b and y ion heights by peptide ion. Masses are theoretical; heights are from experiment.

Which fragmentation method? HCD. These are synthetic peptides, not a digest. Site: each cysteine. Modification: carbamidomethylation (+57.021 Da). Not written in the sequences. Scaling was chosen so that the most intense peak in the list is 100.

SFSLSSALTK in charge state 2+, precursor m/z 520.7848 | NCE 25
<peaks>
mz:147.113 int:2 y(1)
mz:235.108 int:37 b(2)
mz:248.160 int:3 y(2)
mz:322.140 int:10 b(3)
mz:360.219 int:1 y(7)²⁺
mz:361.245 int:1 y(3)
mz:403.735 int:3 y(8)²⁺
mz:432.282 int:1 y(4)
mz:435.224 int:1 b(4)
mz:477.269 int:4 y(9)²⁺
mz:519.314 int:7 y(5)
mz:522.256 int:1 b(5)
mz:606.346 int:32 y(6)
mz:680.325 int:1 b(7)
mz:719.430 int:16 y(7)
mz:806.462 int:100 y(8)
mz:894.457 int:1 b(9)
mz:953.530 int:1 y(9)
</peaks>

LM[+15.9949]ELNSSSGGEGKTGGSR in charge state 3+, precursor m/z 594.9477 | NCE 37
<peaks>
mz:175.119 int:45 y(1)
mz:261.127 int:69 b(2)
mz:390.169 int:47 b(3)
mz:453.225 int:65 y(10)²⁺
mz:477.242 int:99 y(5)
mz:540.257 int:63 y(12)²⁺
mz:583.773 int:100 y(13)²⁺
mz:640.795 int:87 y(14)²⁺
mz:697.337 int:53 y(15)²⁺
mz:848.422 int:43 y(9)
mz:905.444 int:55 y(10)
mz:992.476 int:62 y(11)
mz:1079.508 int:39 y(12)
</peaks>

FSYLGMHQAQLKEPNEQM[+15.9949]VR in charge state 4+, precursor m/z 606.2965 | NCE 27
<peaks>
mz:175.119 int:2 y(1)
mz:235.108 int:28 b(2)
mz:274.187 int:1 y(2)
mz:398.171 int:7 b(3)
mz:421.223 int:3 y(3)
mz:445.213 int:16 y(7)²⁺
mz:509.735 int:2 y(8)²⁺
mz:511.255 int:2 b(4)
mz:518.239 int:2 b(9)²⁺
mz:549.281 int:4 y(4)
mz:568.277 int:1 b(5)
mz:573.782 int:3 y(9)²⁺
mz:575.290 int:11 y(14)³⁺
mz:582.287 int:1 b(15)³⁺
mz:618.970 int:4 y(15)³⁺
mz:630.324 int:4 y(10)²⁺
mz:637.977 int:59 y(16)³⁺
mz:675.672 int:53 y(17)³⁺
mz:678.324 int:2 y(5)
mz:694.354 int:8 y(11)²⁺
mz:729.872 int:9 y(12)²⁺
mz:730.026 int:100 y(18)³⁺
mz:759.037 int:72 y(19)³⁺
mz:767.380 int:2 b(13)²⁺
mz:792.367 int:2 y(6)
mz:793.901 int:7 y(13)²⁺
mz:862.431 int:6 y(14)²⁺
mz:889.420 int:20 y(7)
mz:956.462 int:10 y(16)²⁺
mz:1013.004 int:2 y(17)²⁺
mz:1018.462 int:6 y(8)
mz:1146.557 int:1 y(9)
</peaks>

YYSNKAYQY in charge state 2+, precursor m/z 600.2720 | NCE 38
<peaks>
mz:182.081 int:100 y(1)
mz:310.140 int:22 y(2)
mz:327.134 int:61 b(2)
mz:414.166 int:12 b(3)
mz:473.203 int:9 y(3)
mz:656.304 int:16 b(5)
mz:672.335 int:27 y(5)
mz:727.341 int:68 b(6)
mz:786.378 int:9 y(6)
mz:873.410 int:38 y(7)
mz:890.404 int:11 b(7)
</peaks>

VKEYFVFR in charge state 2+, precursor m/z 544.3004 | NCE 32
<peaks>
mz:175.119 int:7 y(1)
mz:228.171 int:13 b(2)
mz:322.187 int:4 y(2)
mz:357.213 int:10 b(3)
mz:421.256 int:5 y(3)
mz:494.766 int:36 y(7)²⁺
mz:520.277 int:1 b(4)
mz:568.324 int:14 y(4)
mz:667.345 int:1 b(5)
mz:731.388 int:38 y(5)
mz:766.413 int:1 b(6)
mz:860.430 int:100 y(6)
mz:988.525 int:7 y(7)
</peaks>